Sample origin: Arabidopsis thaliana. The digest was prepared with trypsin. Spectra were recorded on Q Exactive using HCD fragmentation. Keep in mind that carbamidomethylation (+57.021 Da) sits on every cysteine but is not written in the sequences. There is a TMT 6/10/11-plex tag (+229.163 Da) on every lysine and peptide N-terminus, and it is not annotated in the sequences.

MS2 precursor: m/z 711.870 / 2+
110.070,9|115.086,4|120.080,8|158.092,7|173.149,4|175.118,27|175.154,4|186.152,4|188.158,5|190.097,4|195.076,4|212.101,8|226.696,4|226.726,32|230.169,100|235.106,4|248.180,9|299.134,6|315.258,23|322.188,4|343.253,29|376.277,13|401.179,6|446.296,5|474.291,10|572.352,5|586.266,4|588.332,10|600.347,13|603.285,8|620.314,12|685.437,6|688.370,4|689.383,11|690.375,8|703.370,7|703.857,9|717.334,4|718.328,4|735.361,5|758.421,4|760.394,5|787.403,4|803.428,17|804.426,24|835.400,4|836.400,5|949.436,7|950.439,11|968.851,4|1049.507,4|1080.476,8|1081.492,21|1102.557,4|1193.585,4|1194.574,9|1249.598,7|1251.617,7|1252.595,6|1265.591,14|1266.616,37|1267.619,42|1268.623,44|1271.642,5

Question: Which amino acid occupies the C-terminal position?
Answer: It is arginine (R).

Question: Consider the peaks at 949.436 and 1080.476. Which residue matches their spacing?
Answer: That is a gap of 131.040, so it matches methionine (M) (residue mass 131.040).

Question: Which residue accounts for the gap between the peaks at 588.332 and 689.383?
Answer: The gap comes to 101.051. The residue that fits is threonine (T), residue mass 101.048.

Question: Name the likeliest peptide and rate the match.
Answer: {"LMNTNPNSFR": "very strong, 99%"}

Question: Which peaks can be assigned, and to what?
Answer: y1 = 175.12, y2 = 322.19, y5 = 620.31, y7 = 835.40, y8 = 949.44, y9 = 1080.48, b1 = 343.25, b2 = 474.29, b3 = 588.33, b4 = 689.38, b5 = 803.43, y1-NH3 = 158.09, y5-NH3 = 603.29, y6-NH3 = 717.33, a1 = 315.26, a2 = 446.30, precursor-NH3(2+) = 703.37, internal PNS = 299.13, imm. F = 120.08, cleaved tag = 230.17, b4 isotope = 690.38

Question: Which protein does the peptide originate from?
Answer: Magnesium-chelatase subunit ChlH, chloroplastic (CHLH, Q9FNB0), residues 1331 to 1340.

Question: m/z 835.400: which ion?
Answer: m/z: 835.400 | Ion: y7 | Description: the last 7 residues (TNPNSFR), charge 1+